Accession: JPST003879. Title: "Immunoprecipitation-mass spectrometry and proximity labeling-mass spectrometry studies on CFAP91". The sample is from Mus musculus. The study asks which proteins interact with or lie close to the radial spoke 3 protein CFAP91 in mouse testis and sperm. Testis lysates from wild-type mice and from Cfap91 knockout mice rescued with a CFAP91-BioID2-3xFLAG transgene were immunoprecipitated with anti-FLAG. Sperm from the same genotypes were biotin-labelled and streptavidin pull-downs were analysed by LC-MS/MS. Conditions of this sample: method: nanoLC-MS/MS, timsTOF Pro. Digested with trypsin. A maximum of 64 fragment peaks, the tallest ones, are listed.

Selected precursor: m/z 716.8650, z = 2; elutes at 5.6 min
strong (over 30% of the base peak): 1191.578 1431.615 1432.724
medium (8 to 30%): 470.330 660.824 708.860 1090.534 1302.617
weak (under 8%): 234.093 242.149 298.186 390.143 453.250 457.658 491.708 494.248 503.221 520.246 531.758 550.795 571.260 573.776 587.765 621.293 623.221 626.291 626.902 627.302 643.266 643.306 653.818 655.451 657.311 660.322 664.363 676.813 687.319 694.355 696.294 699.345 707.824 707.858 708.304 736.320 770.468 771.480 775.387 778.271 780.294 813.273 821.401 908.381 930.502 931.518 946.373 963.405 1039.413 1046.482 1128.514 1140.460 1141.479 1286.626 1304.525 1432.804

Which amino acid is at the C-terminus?
Lysine (K).

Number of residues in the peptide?
11 residues long.

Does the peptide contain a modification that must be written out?
Yes. To report: carbamidomethylation on C4, carbamidomethylation on C5 and carbamidomethylation on K7.

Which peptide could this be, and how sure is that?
{"LQTC[Carbamidomethyl]C[Carbamidomethyl]DK[Carbamidomethyl]PLLK": "90%"}

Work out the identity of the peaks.
1432.724 is parent; 1191.578 is y9; 1302.617 is y10-NH3; 1090.534 is y8; 470.330 is y4; 660.322 is y10^2; 242.149 is b2; 707.858 is parent-H2O^2; 655.451 is y5; 930.502 is y7; 778.271 is b6; 390.143 is int. QTC[Carbamidomethyl]; 770.468 is y6; 503.221 is b4; 946.373 is b7-NH3; 963.405 is b7; 1286.626 is b10

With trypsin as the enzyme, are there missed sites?
It has none.

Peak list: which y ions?
y4, y5, y6, y7, y8, y9 and y10.